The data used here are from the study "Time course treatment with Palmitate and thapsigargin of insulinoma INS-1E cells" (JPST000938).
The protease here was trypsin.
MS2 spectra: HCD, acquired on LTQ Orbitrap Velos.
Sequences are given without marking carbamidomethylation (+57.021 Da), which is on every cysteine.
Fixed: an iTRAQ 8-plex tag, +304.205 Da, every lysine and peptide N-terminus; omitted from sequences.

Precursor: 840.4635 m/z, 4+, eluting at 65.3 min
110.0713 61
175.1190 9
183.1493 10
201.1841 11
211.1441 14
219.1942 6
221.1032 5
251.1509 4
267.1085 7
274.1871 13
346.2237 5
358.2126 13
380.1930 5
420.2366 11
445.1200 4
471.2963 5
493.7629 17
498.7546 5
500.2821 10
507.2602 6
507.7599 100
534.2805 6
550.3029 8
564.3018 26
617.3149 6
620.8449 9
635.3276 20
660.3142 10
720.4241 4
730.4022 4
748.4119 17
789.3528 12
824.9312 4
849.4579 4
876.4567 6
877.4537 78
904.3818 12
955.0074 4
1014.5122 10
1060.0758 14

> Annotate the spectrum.
507.76: b6++, 877.45: b5, 110.07: imm(H), 564.30: b7++, 635.33: b3, 748.41: b4, 211.14: int(LP), 1060.08: y15++, 274.19: y2, 358.21: int(PLF), 789.35: y6, 904.38: y7, 420.24: b1, 660.31: y5, 183.15: int(LP-CO), 1014.51: b6, 500.28: y4, 175.12: y1, 620.84: b8++, 267.11: int(EH), 617.31: b3-H2O, 534.28: b2, 380.19: int(IEH), 498.75: b6-H2O++, 471.30: int(LPLF), 251.15: int(HL), 824.93: y11++, 955.01: y13++, 720.42: a4, 849.46: a5, 730.40: b4-H2O

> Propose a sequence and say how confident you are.
DNTIEHLLPLFLAQLKDECPEVR (prob. 99%)

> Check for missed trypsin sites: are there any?
1 missed: after K16.